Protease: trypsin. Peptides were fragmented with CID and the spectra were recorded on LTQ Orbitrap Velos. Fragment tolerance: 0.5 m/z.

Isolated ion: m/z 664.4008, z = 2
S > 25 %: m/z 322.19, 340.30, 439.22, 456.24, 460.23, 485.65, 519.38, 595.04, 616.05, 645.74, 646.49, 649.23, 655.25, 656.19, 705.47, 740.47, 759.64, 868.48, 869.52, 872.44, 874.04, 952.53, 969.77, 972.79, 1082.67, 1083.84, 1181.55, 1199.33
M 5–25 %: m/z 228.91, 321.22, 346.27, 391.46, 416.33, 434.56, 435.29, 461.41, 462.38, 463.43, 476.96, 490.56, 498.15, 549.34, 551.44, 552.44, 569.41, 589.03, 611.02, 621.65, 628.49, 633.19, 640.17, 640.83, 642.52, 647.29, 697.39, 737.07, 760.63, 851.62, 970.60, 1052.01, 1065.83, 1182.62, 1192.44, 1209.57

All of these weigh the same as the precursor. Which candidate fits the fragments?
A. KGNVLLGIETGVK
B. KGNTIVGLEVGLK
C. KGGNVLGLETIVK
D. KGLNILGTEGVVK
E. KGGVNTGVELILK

Answer: C
Matches among the b and y ions: 5 for A, 3 for B, 13 for C, 4 for D and 4 for E.

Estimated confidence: 99%
Fragment annotation:
y4 460.23
y7 759.64
y8 872.44
b5 456.24
b6 569.41
b9 868.48
b10 969.77
b11 1082.67
b12 1181.55
b5-NH3 439.22
b6-H2O 551.44
b6-NH3 552.44
b10-NH3 952.53
p-H2O 2+ 655.25
p-NH3 2+ 656.19
y4 isotope 461.41
y7 isotope 760.63
b9 isotope 869.52
b10 isotope 970.60
b11 isotope 1083.84
b12 isotope 1182.62